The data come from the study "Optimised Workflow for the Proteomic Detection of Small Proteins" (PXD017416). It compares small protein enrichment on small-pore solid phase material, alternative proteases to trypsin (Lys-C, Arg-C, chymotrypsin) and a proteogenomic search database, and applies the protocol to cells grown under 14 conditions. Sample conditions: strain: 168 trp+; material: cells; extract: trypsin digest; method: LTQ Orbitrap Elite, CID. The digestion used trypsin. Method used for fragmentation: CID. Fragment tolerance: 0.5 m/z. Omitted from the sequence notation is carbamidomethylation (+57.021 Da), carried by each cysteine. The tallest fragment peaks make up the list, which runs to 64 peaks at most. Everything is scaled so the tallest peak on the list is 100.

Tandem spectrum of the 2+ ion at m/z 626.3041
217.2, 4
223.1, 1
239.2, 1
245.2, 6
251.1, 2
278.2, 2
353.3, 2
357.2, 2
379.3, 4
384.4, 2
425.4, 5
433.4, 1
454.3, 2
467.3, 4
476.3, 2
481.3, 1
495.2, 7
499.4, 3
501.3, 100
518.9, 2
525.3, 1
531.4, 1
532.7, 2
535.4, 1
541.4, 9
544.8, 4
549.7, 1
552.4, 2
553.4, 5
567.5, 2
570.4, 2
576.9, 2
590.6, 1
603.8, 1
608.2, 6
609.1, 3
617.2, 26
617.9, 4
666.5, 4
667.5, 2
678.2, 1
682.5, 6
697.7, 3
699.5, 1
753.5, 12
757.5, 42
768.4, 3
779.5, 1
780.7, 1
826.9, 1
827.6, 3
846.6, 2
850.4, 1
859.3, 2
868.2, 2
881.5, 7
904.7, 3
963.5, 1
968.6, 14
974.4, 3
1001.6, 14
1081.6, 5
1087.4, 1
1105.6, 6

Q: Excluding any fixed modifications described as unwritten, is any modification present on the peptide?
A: No modifications to list.

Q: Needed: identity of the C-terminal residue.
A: Arginine, i.e. R.

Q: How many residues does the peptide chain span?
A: 10 residues.

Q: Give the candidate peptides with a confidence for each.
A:
  YSPFPEELNR - 0.99

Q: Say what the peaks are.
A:
* 757.5 = y(6)
* 379.3 = y(6) 2+
* 904.7 = y(7)
* 1001.6 = y(8)
* 501.3 = y(8) 2+
* 544.8 = y(9) 2+
* 251.1 = b(2)
* 495.2 = b(4)
* 467.3 = a(4)
* 617.2 = parent-H2O 2+